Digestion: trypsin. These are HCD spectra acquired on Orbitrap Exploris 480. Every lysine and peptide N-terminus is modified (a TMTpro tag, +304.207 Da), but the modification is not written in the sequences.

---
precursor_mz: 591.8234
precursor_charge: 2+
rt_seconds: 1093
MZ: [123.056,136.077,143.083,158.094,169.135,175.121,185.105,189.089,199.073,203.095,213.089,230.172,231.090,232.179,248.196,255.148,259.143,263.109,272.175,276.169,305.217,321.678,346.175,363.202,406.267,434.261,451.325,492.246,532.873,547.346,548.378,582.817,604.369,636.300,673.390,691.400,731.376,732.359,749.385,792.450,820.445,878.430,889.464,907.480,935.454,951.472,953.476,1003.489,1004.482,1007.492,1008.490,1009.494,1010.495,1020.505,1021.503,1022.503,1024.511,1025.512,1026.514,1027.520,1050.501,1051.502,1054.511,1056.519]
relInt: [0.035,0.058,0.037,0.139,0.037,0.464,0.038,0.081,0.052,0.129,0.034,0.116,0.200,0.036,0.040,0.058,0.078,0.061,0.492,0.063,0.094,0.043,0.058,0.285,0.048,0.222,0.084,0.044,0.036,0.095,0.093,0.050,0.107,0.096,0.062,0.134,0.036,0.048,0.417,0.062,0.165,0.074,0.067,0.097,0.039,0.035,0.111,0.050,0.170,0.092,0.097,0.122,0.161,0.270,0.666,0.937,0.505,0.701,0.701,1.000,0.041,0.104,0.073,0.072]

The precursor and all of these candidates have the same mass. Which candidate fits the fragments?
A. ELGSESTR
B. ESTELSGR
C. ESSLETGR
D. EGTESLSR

Answer: A (ELGSESTR).

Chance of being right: 0.99
Labelled peaks:
| m/z | ion |
|---|---|
| 158.094 | y_1-NH3 |
| 175.121 | y_1 |
| 259.143 | y_2-NH3 |
| 276.169 | y_2 |
| 305.217 | cleaved tag |
| 346.175 | y_3-NH3 |
| 363.202 | y_3 |
| 406.267 | a_1 |
| 434.261 | b_1 |
| 492.246 | y_4 |
| 547.346 | b_2 |
| 582.817 | parent-H2O²⁺ |
| 604.369 | b_3 |
| 636.300 | y_6 |
| 673.390 | b_4-H2O |
| 691.400 | b_4 |
| 731.376 | y_7-H2O |
| 732.359 | y_7-NH3 |
| 749.385 | y_7 |
| 792.450 | a_5 |
| 820.445 | b_5 |
| 889.464 | b_6-H2O |
| 907.480 | b_6 |